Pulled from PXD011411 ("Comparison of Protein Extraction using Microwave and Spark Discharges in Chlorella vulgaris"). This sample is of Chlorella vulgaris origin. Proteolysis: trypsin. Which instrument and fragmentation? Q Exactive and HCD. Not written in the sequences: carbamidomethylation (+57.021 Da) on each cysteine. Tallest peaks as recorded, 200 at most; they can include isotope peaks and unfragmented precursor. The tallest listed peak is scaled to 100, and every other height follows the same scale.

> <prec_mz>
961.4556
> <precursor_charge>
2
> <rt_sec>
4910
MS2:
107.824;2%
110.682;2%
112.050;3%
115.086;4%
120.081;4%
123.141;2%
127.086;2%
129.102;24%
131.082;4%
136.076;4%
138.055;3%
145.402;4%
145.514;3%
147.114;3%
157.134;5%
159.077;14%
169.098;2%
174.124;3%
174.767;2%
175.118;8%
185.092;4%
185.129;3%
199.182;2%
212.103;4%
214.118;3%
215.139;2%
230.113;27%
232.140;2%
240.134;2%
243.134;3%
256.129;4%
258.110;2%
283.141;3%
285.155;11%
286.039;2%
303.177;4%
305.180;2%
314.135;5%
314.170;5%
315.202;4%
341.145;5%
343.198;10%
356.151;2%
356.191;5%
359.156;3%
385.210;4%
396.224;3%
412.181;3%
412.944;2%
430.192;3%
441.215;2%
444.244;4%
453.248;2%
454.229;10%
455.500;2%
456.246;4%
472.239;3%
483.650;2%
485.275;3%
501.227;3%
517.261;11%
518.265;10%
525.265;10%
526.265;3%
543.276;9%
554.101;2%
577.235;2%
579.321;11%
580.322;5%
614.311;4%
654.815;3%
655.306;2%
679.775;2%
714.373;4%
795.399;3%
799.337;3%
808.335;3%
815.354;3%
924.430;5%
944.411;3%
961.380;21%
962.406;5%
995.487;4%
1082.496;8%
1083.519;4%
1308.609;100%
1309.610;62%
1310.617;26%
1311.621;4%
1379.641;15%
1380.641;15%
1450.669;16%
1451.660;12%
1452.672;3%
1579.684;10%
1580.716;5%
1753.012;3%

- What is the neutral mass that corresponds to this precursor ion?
  Applying (m/z − 1.00728) × 2 yields 1920.897 Da.

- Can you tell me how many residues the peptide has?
  A total of 19 residues.

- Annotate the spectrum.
  175.118 y1 +R, 232.140 y2 +G, 303.177 y3 +A, 579.321 y5 +YL, 795.399 y7 +TD, 924.430 y8 +E, 995.487 y9 +A, 1082.496 y10 +S, 1308.609 y12 +PE, 654.815 y12 2+, 1379.641 y13 +A, 1450.669 y14 +A, 159.077 b2 +SA, 230.113 b3 +A, 343.198 b4 +L, 472.239 b5 +E, 543.276 b6 +A, 614.311 b7 +A, 212.103 b3-H2O, 454.229 b5-H2O, 525.265 b6-H2O, 131.082 a2, 315.202 a4, 444.244 a5, 157.134 internal AL-CO, 169.098 internal AP, 185.129 internal AL, 215.139 internal LE-CO, 240.134 internal AAP, 243.134 internal LE, 314.135 internal PES, 314.170 internal ALE, 385.210 internal AALE, 136.076 imm. Y, 526.265 b6-H2O 13C, 580.322 y5 13C, 1309.610 y12 13C, 1310.617 y12 13C2, 1311.621 y12 13C3, 1380.641 y13 13C, 1451.660 y14 13C, 1452.672 y14 13C2

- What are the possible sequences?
  SAALEAAPESAETDYLAGR (near certain, 99%)

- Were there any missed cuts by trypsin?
  Zero missed sites.

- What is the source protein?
  Limiting CO2-inducible protein B/C beta carbonyic anhydrase domain-containing protein (D9Q98_008922, A0A9D4YT60), residues 100 to 118.

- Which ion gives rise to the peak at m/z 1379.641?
  You are looking at y13 at m/z 1379.641, which corresponds to the last 13 residues (APESAETDYLAGR), charge 1+.